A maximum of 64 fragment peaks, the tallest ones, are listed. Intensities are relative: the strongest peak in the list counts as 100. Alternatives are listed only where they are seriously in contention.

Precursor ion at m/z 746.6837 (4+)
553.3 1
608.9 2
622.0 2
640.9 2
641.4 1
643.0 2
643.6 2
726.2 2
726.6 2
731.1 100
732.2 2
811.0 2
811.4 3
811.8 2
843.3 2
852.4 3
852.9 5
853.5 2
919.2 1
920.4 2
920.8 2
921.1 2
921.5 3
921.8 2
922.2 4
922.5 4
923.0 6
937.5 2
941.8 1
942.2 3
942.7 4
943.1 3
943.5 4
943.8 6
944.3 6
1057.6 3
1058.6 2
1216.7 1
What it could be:
1. [TMTpro]-TM[Oxidation]PPTK[TMTpro]PQPPARPPPPVLPANR, 0.90
Mods: a TMTpro tag on the N-terminus, oxidation on M2 and a TMTpro tag on K6 | Molecular formula: C123[13C]14H225N33[15N]4O34S | Monoisotopic mass: 2982.7086 Da | Explained intensity: 58% | Cleavages seen: 2 of 21 | Protein: Programmed cell death 6-interacting protein (PDCD6IP, Q8WUM4) | Residues: 746-767 | Species: Homo sapiens
Fragment annotation: b6^2+ (640.9) | y14-H2O^2+ (731.1) | y16^2+ (852.4) | y9-H2O (942.7) | y10 (1057.6) | y10 iso1 (1058.6)

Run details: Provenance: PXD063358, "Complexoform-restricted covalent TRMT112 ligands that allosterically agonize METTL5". The sample originates from Homo sapiens. The sample: strain: Ramos; material: cells; extract: streptavidin enrichment of probe-labelled proteins (protein-directed ABPP); method: TMT multiplex, MS3, Orbitrap; multiplexed conditions: DMSO or competitors FWG-1A, FWG-1B, FWG-2A, FWG-2B (50 µM, 3 h) followed by alkyne probes FWG-3A, FWG-3B, FWG-4A, FWG-4B (10 µM, 1 h); fraction: 01. The proteins underwent trypsin digestion. Fragmentation method: CID. Expect fragment mass errors of up to 0.5 m/z.